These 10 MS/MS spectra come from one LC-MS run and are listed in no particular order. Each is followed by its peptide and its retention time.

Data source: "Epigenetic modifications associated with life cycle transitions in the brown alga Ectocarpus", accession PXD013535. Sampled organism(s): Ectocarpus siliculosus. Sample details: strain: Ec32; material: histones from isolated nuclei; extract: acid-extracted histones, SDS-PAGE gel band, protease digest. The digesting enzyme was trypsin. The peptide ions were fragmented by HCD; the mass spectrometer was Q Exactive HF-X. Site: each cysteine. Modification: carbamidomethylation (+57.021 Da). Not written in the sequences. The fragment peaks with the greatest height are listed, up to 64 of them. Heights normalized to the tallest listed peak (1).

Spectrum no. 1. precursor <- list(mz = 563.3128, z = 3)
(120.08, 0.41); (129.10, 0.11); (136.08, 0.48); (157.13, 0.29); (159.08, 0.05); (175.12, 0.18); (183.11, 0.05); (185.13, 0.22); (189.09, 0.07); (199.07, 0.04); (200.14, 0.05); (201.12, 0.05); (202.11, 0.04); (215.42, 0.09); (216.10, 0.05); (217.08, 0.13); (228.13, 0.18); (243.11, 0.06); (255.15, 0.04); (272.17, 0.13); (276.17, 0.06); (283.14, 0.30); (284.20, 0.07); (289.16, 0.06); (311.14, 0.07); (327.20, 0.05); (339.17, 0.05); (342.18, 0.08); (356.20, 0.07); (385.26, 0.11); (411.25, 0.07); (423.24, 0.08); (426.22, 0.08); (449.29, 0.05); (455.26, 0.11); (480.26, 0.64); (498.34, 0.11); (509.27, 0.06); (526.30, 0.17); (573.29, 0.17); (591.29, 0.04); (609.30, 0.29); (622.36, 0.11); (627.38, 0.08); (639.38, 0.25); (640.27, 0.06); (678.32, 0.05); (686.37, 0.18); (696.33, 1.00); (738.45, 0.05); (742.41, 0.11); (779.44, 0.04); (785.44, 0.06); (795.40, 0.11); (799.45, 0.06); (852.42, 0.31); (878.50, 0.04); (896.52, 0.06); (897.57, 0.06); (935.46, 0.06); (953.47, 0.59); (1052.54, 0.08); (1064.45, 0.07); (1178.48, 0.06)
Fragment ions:
imm(F)	120.08
y1	175.12
y2-NH3	255.15
y2	272.17
y3	385.26
y4	498.34
y5	627.38
y6	742.41
b7	799.45
Plausible peptides:
  KVLITDEFDELLPR (99%)
Retention time: 77.5 min

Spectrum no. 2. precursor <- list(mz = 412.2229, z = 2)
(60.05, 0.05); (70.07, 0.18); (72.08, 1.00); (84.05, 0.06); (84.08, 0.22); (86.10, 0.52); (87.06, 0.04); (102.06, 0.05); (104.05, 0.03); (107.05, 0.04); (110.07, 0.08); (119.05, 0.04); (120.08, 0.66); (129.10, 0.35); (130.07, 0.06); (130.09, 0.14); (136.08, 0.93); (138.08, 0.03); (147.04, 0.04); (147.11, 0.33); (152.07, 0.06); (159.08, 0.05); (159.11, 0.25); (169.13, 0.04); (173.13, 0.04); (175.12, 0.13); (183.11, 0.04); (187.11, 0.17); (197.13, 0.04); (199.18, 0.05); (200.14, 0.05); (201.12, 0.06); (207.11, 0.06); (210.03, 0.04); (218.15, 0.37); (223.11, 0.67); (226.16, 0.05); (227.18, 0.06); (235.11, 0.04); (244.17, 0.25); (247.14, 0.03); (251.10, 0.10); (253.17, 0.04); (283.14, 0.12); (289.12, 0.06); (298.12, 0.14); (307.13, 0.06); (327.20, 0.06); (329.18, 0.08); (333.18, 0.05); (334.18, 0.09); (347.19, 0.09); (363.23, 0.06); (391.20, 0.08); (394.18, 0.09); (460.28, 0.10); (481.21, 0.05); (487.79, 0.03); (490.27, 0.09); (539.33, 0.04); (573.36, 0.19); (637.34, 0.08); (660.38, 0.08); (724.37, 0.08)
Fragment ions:
imm(S)	60.05
imm(P)	70.07
imm(V)	72.08
imm(K-NH3)	84.08
imm(M)	104.05
imm(F)	120.08
y1-H2O	129.10
y1-NH3	130.09
y1	147.11
a2	159.11
b2	187.11
y2-H2O	226.16
y2	244.17
y3-CH4SO	327.20
b3	334.18
y3	391.20
int. FVM[Oxidation]	394.18
int. SFVM[Oxidation]	481.21
y4	490.27
y5	637.34
y6	724.37
Plausible peptides:
  VSFVM[Oxidation]PK (99%)
Retention time: 35.5 min

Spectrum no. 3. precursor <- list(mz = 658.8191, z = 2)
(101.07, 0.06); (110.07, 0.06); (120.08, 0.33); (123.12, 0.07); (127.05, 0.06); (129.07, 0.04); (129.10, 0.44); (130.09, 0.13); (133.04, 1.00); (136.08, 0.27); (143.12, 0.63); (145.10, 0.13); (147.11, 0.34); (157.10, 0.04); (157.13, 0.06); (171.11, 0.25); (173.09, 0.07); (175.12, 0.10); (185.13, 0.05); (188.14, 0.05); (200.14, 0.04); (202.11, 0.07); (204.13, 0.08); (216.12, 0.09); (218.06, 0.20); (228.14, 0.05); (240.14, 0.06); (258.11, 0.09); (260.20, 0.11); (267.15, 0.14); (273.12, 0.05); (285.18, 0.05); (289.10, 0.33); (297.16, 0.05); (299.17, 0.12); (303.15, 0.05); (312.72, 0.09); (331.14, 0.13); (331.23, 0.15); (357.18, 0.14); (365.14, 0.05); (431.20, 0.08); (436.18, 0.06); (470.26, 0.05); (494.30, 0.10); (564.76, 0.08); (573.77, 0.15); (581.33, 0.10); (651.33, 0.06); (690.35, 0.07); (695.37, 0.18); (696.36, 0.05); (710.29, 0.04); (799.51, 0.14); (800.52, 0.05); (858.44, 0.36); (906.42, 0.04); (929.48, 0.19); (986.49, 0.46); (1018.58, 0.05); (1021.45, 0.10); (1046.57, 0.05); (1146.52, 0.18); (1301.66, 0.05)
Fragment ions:
int. GA-CO	101.07
int. GA	129.07
y1-H2O	129.10
y1-NH3	130.09
imm(C(cam))	133.04
imm(Y)	136.08
a2	143.12
y1	147.11
int. AI-CO	157.13
b2	171.11
int. AI	185.13
int. CG	218.06
y2	260.20
int. CGA	289.10
a3	303.15
b3	331.14
y3	331.23
int. YNS	365.14
int. AYNS	436.18
y4	494.30
y10-H2O 2+	564.76
y10 2+	573.77
y5	581.33
y6	695.37
y7	858.44
y8	929.48
y9	986.49
y10	1146.52
Plausible peptides:
  GLCGAYNSYAIK (99%)
Retention time: 47.8 min

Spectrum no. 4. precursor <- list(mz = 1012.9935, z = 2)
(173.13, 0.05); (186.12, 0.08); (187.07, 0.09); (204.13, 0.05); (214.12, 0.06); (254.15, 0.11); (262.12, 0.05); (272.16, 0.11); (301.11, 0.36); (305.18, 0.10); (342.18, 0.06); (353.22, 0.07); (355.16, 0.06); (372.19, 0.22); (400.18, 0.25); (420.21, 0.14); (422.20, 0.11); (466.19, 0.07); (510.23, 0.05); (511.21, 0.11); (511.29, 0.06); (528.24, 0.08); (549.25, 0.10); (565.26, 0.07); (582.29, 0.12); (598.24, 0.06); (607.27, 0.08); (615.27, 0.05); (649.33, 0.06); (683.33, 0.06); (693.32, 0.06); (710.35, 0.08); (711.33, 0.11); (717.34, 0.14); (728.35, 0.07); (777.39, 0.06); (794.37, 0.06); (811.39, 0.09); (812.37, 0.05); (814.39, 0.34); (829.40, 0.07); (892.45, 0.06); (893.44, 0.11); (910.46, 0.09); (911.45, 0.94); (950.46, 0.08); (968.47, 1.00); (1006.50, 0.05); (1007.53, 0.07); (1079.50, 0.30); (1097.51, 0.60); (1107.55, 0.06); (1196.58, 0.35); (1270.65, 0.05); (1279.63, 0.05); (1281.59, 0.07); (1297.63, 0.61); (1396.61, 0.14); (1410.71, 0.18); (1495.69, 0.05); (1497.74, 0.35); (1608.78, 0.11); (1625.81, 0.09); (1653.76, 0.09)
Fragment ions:
y2-H2O	186.12
b2	187.07
y2	204.13
int. NV	214.12
b3	301.11
y3	305.18
int. NVQ	342.18
a4	372.19
b4	400.18
y4	420.21
b5-H2O	510.23
b5-NH3	511.21
b5	528.24
y5	549.25
b6-NH3	598.24
int. PPPAED	607.27
b6	615.27
b7-H2O	710.35
b7-NH3	711.33
y7	717.34
b7	728.35
b8-H2O	811.39
b8-NH3	812.37
y8	814.39
b8	829.40
y9-H2O	893.44
b9-H2O	910.46
y9	911.45
y10-H2O	950.46
y10	968.47
y11-H2O	1079.50
y11	1097.51
y12	1196.58
y13	1297.63
y14	1410.71
y15	1497.74
y16-NH3	1608.78
y16	1625.81
Plausible peptides:
  GENVQSLTVEGPPPAEDTGK (99%)
Retention time: 51.7 min

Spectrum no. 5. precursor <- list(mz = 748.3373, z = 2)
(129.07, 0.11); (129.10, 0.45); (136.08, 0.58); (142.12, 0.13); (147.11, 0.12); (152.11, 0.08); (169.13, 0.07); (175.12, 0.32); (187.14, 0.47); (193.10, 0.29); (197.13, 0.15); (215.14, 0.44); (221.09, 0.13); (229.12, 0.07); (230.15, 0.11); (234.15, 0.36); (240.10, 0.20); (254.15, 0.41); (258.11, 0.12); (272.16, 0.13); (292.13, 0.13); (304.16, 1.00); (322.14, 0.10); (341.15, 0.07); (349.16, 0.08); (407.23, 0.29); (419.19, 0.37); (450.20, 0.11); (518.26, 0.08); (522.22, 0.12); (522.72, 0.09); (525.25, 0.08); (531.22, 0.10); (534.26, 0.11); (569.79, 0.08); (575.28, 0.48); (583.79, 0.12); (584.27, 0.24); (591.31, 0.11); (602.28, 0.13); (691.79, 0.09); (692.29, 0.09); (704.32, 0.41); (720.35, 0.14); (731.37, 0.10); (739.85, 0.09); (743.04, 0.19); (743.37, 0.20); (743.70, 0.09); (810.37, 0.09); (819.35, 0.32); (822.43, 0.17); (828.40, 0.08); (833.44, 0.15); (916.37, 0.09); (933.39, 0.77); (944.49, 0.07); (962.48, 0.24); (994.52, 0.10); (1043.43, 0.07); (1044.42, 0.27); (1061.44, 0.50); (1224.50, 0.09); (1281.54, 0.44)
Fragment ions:
imm(Y)	136.08
y1	175.12
a2	187.14
int. GY-CO	193.10
b2-H2O	197.13
b2	215.14
int. GY	221.09
b3-H2O	254.15
b3	272.16
int. YQ	292.13
y2	304.16
int. TGY	322.14
y3	419.19
int. TGYQ	450.20
y9-H2O 2+	522.22
y9-NH3 2+	522.72
y5	575.28
y12 2+	691.79
y12 2+ isotope	692.29
y6	704.32
y7	819.35
y8-NH3	916.37
y8	933.39
y9-NH3	1044.42
y9	1061.44
y10	1224.50
y11	1281.54
Plausible peptides:
  LTGYQNDEGVDER (99%)
Retention time: 33.6 min

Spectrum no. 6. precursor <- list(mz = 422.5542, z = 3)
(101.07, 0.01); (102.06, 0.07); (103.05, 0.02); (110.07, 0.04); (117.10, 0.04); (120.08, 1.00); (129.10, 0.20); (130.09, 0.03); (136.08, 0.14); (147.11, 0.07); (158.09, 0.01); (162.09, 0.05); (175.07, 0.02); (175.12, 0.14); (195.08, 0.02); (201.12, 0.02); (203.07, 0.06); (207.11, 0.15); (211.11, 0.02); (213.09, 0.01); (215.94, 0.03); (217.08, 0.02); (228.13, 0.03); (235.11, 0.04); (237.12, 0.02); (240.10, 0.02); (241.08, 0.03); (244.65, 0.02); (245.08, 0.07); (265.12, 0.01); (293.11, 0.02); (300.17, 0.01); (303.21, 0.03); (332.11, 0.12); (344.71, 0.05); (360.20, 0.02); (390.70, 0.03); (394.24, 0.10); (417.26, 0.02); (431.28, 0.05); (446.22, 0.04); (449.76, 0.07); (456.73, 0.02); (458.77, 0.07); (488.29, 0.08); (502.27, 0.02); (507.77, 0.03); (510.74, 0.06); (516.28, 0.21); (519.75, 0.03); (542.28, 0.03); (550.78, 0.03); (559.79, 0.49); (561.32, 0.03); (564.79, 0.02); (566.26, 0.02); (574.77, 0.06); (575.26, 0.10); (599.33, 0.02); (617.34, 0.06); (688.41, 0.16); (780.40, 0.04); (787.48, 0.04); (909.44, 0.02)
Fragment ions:
imm(Q)	101.07
imm(E)	102.06
imm(F)	120.08
y1-NH3	158.09
int. SD-CO	175.07
y1	175.12
int. SD	203.07
a2	207.11
int. DE-CO	217.08
b2	235.11
int. DE	245.08
y2	303.21
int. SDE	332.11
y5 2+	344.71
y6 2+	394.24
y3	431.28
y7-H2O 2+	449.76
y7 2+	458.77
y8-NH3 2+	507.77
y8 2+	516.28
y9 2+	559.79
y5	688.41
y6	787.48
Plausible peptides:
  FSDEVKEQKR (99%)
Looks chimeric with: VQEEYEANRK [z=3] - y1 147.11, b2 228.13, y3 417.26, y4 488.29, y5 617.34, y6 780.40, y7 909.44
Retention time: 19.3 min

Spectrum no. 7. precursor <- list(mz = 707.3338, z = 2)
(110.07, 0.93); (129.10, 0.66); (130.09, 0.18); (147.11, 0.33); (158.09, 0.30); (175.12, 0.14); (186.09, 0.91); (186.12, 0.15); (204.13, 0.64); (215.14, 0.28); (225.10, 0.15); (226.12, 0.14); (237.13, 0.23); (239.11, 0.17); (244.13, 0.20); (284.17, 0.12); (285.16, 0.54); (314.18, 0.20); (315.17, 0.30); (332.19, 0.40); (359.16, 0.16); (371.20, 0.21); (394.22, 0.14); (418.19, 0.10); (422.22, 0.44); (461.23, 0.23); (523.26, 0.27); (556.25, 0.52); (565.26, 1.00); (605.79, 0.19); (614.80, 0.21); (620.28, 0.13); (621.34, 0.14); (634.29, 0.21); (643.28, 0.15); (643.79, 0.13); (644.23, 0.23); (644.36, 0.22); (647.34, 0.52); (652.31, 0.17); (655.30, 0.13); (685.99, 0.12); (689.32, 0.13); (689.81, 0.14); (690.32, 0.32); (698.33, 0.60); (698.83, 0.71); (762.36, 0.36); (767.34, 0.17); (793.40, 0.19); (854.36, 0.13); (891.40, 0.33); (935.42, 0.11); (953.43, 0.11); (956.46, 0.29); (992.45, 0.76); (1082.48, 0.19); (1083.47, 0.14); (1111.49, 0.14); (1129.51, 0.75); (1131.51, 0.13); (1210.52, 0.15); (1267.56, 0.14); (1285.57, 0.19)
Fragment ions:
imm(H)	110.07
y1-H2O	129.10
y1-NH3	130.09
y1	147.11
a2	158.09
b2	186.09
y2-H2O	186.12
y2	204.13
int. VH	237.13
int. HT	239.11
b3	285.16
y3-H2O	314.18
y3-NH3	315.17
y3	332.19
a4	394.22
b4	422.22
y4	461.23
b5	523.26
y10-H2O 2+	556.25
y10 2+	565.26
y11-H2O 2+	605.79
y11 2+	614.80
y6	647.34
b6	652.31
parent-H2O 2+	698.33
parent-NH3 2+	698.83
y7	762.36
b7	767.34
b8	854.36
y8	891.40
b9-H2O	935.42
b9	953.43
y9	992.45
b10	1082.48
y10	1129.51
b12	1267.56
Plausible peptides:
  NAVHTEDSVEQGK (99%)
Retention time: 19.6 min

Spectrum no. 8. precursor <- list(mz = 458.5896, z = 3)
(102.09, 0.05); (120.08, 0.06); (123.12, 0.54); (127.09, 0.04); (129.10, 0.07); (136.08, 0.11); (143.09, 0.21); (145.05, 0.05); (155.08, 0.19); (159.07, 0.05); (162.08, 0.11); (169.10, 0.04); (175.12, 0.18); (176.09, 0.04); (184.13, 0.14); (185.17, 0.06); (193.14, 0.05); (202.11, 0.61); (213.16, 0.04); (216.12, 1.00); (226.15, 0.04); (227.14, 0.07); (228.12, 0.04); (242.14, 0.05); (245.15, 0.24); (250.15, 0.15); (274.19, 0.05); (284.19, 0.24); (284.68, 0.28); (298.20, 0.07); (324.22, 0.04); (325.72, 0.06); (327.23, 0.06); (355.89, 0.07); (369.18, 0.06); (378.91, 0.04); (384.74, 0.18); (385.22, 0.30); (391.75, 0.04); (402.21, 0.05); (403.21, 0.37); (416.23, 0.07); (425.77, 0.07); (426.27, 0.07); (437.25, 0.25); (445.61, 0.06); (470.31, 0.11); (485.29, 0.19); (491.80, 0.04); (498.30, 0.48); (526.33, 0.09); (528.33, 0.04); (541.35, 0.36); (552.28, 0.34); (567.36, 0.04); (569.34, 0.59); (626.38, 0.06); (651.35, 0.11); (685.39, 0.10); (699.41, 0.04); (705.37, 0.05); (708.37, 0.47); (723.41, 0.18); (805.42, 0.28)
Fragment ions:
b2-NH3 2+	120.08
imm(Y)	136.08
y1	175.12
y2	274.19
int. PGVD	369.18
b3	385.22
y7 2+	403.21
y3	437.25
a4	470.31
b4	498.30
a5	541.35
y4	552.28
b5	569.34
y5	651.35
y6	708.37
b7	723.41
y7	805.42
Plausible peptides:
  RVELAPGVDYVR (99%)
Retention time: 47.6 min

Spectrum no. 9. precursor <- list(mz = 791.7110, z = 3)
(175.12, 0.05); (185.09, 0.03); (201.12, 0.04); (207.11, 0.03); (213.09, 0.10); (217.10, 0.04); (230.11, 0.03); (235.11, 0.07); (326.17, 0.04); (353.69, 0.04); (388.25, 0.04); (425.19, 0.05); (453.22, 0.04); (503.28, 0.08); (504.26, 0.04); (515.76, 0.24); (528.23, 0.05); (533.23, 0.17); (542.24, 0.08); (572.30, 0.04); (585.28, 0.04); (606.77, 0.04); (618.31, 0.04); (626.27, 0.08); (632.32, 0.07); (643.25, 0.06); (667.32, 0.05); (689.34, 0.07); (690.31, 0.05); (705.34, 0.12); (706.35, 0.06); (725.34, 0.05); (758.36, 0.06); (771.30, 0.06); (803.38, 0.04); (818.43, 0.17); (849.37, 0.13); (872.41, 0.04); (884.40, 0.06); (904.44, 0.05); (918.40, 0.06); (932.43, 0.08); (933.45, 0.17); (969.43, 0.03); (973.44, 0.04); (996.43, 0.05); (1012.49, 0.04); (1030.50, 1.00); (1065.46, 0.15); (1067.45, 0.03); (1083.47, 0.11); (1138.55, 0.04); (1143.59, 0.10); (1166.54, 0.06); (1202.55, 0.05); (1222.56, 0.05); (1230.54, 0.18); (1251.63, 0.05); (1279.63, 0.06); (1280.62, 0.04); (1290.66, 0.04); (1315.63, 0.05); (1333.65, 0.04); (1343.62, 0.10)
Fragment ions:
int. PD-CO	185.09
int. VT	201.12
int. FS-CO	207.11
int. PD	213.09
int. FS-H2O	217.10
int. TQ	230.11
int. FS	235.11
int. LPD	326.17
y3	388.25
b7 2+	425.19
y4	503.28
b4	504.26
y9 2+	515.76
int. PDLSD	528.23
b9-H2O 2+	533.23
b9 2+	542.24
y10 2+	572.30
b10-H2O 2+	606.77
y5	618.31
b5	632.32
int. PDLSDD	643.25
b6	689.34
y6	705.34
y7	818.43
b7	849.37
y8	933.45
b8	996.43
y9-H2O	1012.49
y9	1030.50
b9-H2O	1065.46
b9	1083.47
y10	1143.59
b10-CH4SO	1166.54
a10	1202.55
b10	1230.54
b11-CH4SO	1279.63
y11	1290.66
a11	1315.63
b11	1343.62
Plausible peptides:
  M[Oxidation]RVTQGCFSFLPDLSDDQIK (99%)
Retention time: 74.5 min

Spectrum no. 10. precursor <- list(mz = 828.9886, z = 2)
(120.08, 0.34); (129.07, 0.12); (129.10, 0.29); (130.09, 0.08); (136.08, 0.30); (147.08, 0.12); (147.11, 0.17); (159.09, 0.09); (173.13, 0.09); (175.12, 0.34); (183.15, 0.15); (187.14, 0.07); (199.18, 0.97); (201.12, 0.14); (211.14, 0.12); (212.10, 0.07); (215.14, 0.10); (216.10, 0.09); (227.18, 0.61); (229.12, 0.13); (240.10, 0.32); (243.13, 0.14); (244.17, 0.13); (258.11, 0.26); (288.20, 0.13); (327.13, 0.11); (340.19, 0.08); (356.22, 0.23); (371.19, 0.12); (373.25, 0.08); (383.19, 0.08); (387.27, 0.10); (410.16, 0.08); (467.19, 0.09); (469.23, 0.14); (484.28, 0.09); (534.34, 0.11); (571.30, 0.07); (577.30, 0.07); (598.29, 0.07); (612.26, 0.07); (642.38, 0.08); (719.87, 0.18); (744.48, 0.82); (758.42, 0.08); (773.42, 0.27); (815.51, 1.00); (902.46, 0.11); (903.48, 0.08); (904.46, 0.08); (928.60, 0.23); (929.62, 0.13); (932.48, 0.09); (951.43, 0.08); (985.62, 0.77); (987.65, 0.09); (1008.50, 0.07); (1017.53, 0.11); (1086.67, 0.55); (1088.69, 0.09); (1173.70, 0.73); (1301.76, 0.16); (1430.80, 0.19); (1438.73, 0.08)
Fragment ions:
imm(F)	120.08
y1	175.12
int. PI-CO	183.15
a2	199.18
int. PI	211.14
int. IE-CO	215.14
int. QS	216.10
b2	227.18
int. EQ-H2O	240.10
int. IE	243.13
int. EQ	258.11
y2	288.20
b3	356.22
int. IEQ	371.19
y3	387.27
b4	484.28
y4	534.34
b5	571.30
y12-H2O 2+	642.38
y6	744.48
y7	815.51
y8	928.60
y9	985.62
y10	1086.67
y11	1173.70
y12	1301.76
y13	1430.80
Plausible peptides:
  LIEQSTGIAPIFVIR (99%)
Retention time: 83.6 min